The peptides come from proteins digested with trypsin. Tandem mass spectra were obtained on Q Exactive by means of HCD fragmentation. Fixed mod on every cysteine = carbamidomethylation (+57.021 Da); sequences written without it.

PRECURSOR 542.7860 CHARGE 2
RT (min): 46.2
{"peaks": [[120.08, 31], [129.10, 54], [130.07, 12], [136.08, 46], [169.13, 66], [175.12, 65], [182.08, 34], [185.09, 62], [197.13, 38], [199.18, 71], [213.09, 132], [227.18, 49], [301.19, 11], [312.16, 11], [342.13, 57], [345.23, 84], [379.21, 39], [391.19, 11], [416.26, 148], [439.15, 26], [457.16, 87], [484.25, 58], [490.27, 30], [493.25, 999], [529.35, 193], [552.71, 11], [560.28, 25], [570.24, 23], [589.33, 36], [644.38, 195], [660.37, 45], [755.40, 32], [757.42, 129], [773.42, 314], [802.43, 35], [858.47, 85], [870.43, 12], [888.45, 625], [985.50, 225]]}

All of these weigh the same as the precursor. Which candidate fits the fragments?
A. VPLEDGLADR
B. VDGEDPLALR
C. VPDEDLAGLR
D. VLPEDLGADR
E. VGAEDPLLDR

Candidate C. How many b and y ions does each candidate match? 5 for A, 3 for B, 11 for C, 3 for D and 3 for E.

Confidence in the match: secure, 99%
Peaks accounted for:
* 493.25 = y9++
* 888.45 = y8
* 773.42 = y7
* 985.50 = y9
* 644.38 = y6
* 529.35 = y5
* 416.26 = y4
* 213.09 = internal-PD
* 457.16 = internal-PDED
* 345.23 = y3
* 169.13 = a2
* 175.12 = y1
* 185.09 = internal-PD-CO
* 484.25 = y9-H2O++
* 342.13 = internal-PDE
* 197.13 = b2
* 755.40 = y7-H2O
* 570.24 = internal-PDEDL
* 870.43 = y8-H2O
* 312.16 = b3